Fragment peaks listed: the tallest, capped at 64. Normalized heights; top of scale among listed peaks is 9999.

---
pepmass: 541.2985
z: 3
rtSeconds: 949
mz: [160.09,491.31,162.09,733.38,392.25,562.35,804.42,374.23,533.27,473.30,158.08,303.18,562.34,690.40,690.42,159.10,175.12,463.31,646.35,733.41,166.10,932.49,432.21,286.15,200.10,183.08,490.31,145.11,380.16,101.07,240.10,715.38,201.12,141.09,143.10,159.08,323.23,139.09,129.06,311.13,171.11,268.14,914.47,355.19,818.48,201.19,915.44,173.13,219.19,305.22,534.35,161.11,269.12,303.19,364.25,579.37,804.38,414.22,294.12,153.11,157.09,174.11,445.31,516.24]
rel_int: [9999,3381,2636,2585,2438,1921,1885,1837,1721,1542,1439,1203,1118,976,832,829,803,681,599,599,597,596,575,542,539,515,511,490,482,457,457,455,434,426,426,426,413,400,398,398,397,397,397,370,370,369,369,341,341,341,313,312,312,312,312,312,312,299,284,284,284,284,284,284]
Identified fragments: 175.12 y1 +R; 303.18 y2 +Q; 432.21 y3 +E; 533.27 y4 +T; 646.35 y5 +L; 733.38 y6 +S; 804.42 y7 +A; 932.49 y8 +Q; 392.25 b1 +(itraq8)-S; 491.31 b2 +V; 562.35 b3 +A; 690.40 b4 +Q; 818.48 b5 +Q; 286.15 y2-NH3; 516.24 y4-NH3; 715.38 y6-H2O; 914.47 y8-H2O; 915.44 y8-NH3; 473.30 b2-H2O; 364.25 a1; 463.31 a2; 534.35 a3; 200.10 int AQ; 201.12 int SL; 101.07 imm. Q
Interpretation: (itraq8)-SVAQQASLTEQR
ID confidence: confident
Modified residues: an iTRAQ 8-plex tag on the N-terminus
Monoisotopic mass: 1620.8738 Da
Precursor mass error: -0.1 ppm
Bonds covered: 11 of 11
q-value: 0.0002
Measured neutral mass: 1620.874 Da

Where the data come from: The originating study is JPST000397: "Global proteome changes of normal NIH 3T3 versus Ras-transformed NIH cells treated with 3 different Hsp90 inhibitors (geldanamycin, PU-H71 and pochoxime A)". Sample source (organism): Mus musculus. Recorded for this sample: material: cultured fibroblast cells; time: 24 h treatment; medium: DMEM with 10% fetal bovine serum; mixed in run: normal NIH-3T3 and Ras-transformed NIH-3T3 cells treated with vehicle (DMSO), geldanamycin, PU-H71 or pochoxime A. The protein sample was treated with trypsin for digestion. The measurements were made on TripleTOF 5600.